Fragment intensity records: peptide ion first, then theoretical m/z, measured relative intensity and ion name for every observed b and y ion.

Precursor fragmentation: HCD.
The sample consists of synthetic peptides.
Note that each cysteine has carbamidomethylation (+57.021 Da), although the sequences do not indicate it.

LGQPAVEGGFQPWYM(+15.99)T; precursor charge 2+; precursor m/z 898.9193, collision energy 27
mass=171.113, height=17 b2
mass=267.101, height=374 y2
mass=299.171, height=133 b3
mass=430.164, height=278 y3
mass=467.261, height=72 b5
mass=566.330, height=262 b6
mass=616.244, height=21 y4
mass=713.296, height=1000 y5
mass=752.394, height=77 b8
mass=809.415, height=49 b9
mass=841.355, height=62 y6
mass=956.484, height=112 b10
mass=1084.542, height=395 b11
mass=1102.466, height=24 y9
mass=1231.509, height=67 y10
mass=1367.674, height=96 b13
mass=1498.667, height=49 y13
mass=1530.738, height=25 b14

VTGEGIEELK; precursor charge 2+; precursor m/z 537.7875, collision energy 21
mass=147.113, height=171 y1
mass=201.123, height=747 b2
mass=260.197, height=273 y2
mass=387.187, height=163 b4
mass=437.729, height=52 y8 2+
mass=488.253, height=229 y9 2+
mass=518.282, height=108 y4
mass=688.388, height=214 y6
mass=874.452, height=1000 y8
mass=928.462, height=50 b9
mass=975.499, height=266 y9

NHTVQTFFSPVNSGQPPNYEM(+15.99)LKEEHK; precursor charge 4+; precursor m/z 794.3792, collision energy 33
mass=147.113, height=80 y1
mass=207.111, height=18 y3 2+
mass=252.109, height=172 b2
mass=284.172, height=169 y2
mass=341.169, height=20 b6 2+
mass=353.157, height=92 b3
mass=413.214, height=56 y3
mass=414.704, height=27 b7 2+
mass=452.225, height=132 b4
mass=488.238, height=38 b8 2+
mass=510.913, height=71 y12 3+
mass=531.754, height=59 b9 2+
mass=542.257, height=103 y4
mass=580.280, height=192 b10 2+
mass=580.284, height=192 b5
mass=629.814, height=22 b11 2+
mass=681.331, height=262 b6
mass=705.005, height=52 y18 3+
mass=717.340, height=131 y11 2+
mass=730.352, height=34 b13 2+
mass=765.867, height=1000 y12 2+
mass=828.400, height=228 b7
mass=858.406, height=50 y14 2+
mass=871.418, height=64 b16 2+
mass=901.923, height=45 y15 2+
mass=921.434, height=42 b24 3+
mass=930.471, height=53 y7
mass=958.944, height=99 y16 2+
mass=975.468, height=123 b8
mass=1057.005, height=57 y18 2+
mass=1062.500, height=156 b9
mass=1100.521, height=49 y19 2+
mass=1258.621, height=31 b11
mass=1433.673, height=56 y11
mass=1530.726, height=169 y12
mass=1530.730, height=169 y26 2+

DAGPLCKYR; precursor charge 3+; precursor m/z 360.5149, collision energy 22
mass=175.119, height=16 y1
mass=187.071, height=104 b2
mass=233.642, height=9 y3 2+
mass=244.093, height=8 b3
mass=313.658, height=18 y4 2+
mass=338.182, height=37 y2
mass=370.200, height=27 y5 2+
mass=418.726, height=231 y6 2+
mass=447.237, height=1000 y7 2+
mass=466.277, height=39 y3
mass=482.755, height=120 y8 2+
mass=626.308, height=91 y4
mass=739.392, height=42 y5
mass=836.445, height=2 y6

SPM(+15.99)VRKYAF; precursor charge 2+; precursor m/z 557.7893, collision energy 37
mass=166.086, height=1000 y1
mass=185.092, height=424 b2
mass=237.123, height=443 y2
mass=332.127, height=74 b3
mass=358.200, height=77 b6 2+
mass=392.229, height=49 y6 2+
mass=400.187, height=37 y3
mass=439.731, height=270 b7 2+
mass=465.747, height=153 y7 2+
mass=475.250, height=287 b8 2+
mass=514.273, height=867 y8 2+
mass=528.282, height=116 y4
mass=587.297, height=91 b5
mass=684.383, height=447 y5
mass=715.392, height=224 b6
mass=783.451, height=875 y6
mass=878.455, height=186 b7
mass=930.487, height=474 y7
mass=949.492, height=95 b8
mass=1027.539, height=52 y8

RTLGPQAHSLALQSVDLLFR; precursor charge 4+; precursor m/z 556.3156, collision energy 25
mass=175.119, height=33 y1
mass=274.681, height=25 y4 2+
mass=322.187, height=162 y2
mass=332.195, height=17 y5 2+
mass=371.240, height=5 b3
mass=378.212, height=11 b11 3+
mass=381.729, height=28 y6 2+
mass=415.907, height=21 b12 3+
mass=425.245, height=20 y7 2+
mass=428.262, height=8 b4
mass=431.238, height=16 b8 2+
mass=435.271, height=252 y3
mass=458.593, height=56 b13 3+
mass=474.754, height=42 b9 2+
mass=487.604, height=88 b14 3+
mass=489.274, height=18 y8 2+
mass=500.284, height=13 y13 3+
mass=531.296, height=100 b10 2+
mass=548.355, height=214 y4
mass=558.969, height=11 b16 3+
mass=566.815, height=950 b11 2+
mass=623.357, height=677 b12 2+
mass=663.382, height=1000 y5
mass=687.386, height=403 b13 2+
mass=689.385, height=9 y19 3+
mass=724.410, height=12 b7
mass=730.902, height=315 b14 2+
mass=749.922, height=6 y13 2+
mass=762.451, height=130 y6
mass=780.436, height=17 b15 2+
mass=837.950, height=146 b16 2+
mass=849.470, height=295 y15 2+
mass=849.483, height=295 y7
mass=861.469, height=10 b8
mass=894.492, height=18 b17 2+
mass=977.541, height=18 y8
mass=1132.622, height=7 b11
mass=1245.706, height=4 b12

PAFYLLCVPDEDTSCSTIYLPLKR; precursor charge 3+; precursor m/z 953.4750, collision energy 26
mass=169.097, height=257 b2
mass=175.119, height=192 y1
mass=316.166, height=321 b3
mass=479.229, height=333 b4
mass=513.351, height=315 y4
mass=592.313, height=386 b5
mass=625.850, height=82 y10 2+
mass=626.435, height=115 y5
mass=669.366, height=57 y11 2+
mass=705.397, height=292 b6
mass=789.498, height=292 y6
mass=841.925, height=82 y14 2+
mass=865.428, height=202 b7
mass=899.438, height=84 y15 2+
mass=902.582, height=72 y7
mass=947.964, height=1000 y16 2+
mass=964.496, height=249 b8
mass=997.499, height=274 y17 2+
mass=1077.514, height=693 y18 2+
mass=1134.056, height=568 y19 2+
mass=1190.598, height=358 y20 2+
mass=1272.130, height=258 y21 2+